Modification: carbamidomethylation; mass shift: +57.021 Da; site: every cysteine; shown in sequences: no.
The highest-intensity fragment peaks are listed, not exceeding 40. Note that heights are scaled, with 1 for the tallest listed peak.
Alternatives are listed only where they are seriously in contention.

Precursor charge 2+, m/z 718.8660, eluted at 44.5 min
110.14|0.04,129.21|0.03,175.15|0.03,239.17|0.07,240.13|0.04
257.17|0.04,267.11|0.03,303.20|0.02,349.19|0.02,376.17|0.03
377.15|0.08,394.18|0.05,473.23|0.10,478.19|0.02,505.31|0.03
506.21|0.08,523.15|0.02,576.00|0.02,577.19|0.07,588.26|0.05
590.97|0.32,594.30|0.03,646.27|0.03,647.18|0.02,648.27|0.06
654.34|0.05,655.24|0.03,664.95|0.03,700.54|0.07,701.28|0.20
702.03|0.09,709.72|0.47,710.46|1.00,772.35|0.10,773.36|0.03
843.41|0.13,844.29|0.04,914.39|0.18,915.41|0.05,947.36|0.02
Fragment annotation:
175.15 y1
303.20 y2
473.23 y4
588.26 y5
701.28 y6
772.35 y7
843.41 y8
914.39 y9
590.97 y11²⁺
257.17 b2
394.18 b3
523.15 b4
594.30 b5
239.17 b2-H2O
376.17 b3-H2O
377.15 b3-NH3
506.21 b4-NH3
577.19 b5-NH3
648.27 b6-NH3
947.36 b9-NH3
709.72 precursor-H2O²⁺
110.14 imm H
773.36 y7 13C
844.29 y8 13C
915.41 y9 13C
Suggested sequence: QQHEAAALN(+0.98)AVQR (confidence 98%)
Modifications: deamidation on N9; Elemental formula: C59H97N21O21; Mass error: +0.5 ppm; Intensity explained: 60%; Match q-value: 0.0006; Residues whose order the peaks leave open: A10-V11

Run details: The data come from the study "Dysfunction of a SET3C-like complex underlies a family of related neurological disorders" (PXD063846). Origin (species): Mus musculus. Experimental condition: material: cells; treatment: bait: wild-type EGFP-ANKRD11. The digesting enzyme was trypsin. Precursors were fragmented using HCD. Low-resolution MS/MS; allow 0.5 m/z on fragment masses.